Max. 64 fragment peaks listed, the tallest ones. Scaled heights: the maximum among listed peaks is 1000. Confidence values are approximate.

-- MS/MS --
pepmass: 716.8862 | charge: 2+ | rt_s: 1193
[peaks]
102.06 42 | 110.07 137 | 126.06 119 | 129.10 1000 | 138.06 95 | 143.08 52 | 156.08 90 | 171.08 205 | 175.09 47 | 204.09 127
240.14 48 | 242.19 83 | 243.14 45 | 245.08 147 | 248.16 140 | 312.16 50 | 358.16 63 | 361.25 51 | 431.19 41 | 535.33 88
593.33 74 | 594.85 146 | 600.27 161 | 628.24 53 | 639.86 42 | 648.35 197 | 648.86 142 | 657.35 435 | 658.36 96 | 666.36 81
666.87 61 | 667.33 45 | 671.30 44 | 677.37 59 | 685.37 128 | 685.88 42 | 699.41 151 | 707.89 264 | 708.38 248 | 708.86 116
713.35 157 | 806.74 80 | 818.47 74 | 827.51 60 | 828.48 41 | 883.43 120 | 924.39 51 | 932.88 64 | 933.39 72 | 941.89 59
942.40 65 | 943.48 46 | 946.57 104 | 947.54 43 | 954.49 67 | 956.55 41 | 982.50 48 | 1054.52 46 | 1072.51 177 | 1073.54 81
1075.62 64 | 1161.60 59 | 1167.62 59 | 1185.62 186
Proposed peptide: EDLEKTRAELKT, probability 0.99
PTMs: none
Elemental formula: C60H105N17O23
Precursor mass error: +0.6 ppm
Bonds covered: 8 of 11
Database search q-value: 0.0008
Source protein: Moesin (MSN, P26038)
Residues the ladder does not order: E1-D2, T6-A8
What each peak is: a1 102.06; b2 245.08; y2 248.16; b3 358.16; y3 361.25; y10²⁺ 594.85; b11-H2O²⁺ 648.35; b11²⁺ 657.35; y6-H2O 699.41; parent-H2O²⁺ 707.89; parent-NH3²⁺ 708.38; y7 818.47; b8 943.48; y8 946.57; b9-H2O 1054.52; b9 1072.51; y9 1075.62; b10-H2O 1167.62; b10 1185.62

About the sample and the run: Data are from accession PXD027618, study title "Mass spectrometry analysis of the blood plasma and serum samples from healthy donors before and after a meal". Sample from Homo sapiens. Sample details: material: blood serum; clinical group: healthy; extract: endogenous peptides (below 10 kDa ultrafiltrate, C18 desalted). Proteolytic digestion was not part of the sample preparation. Instrument: Q Exactive HF.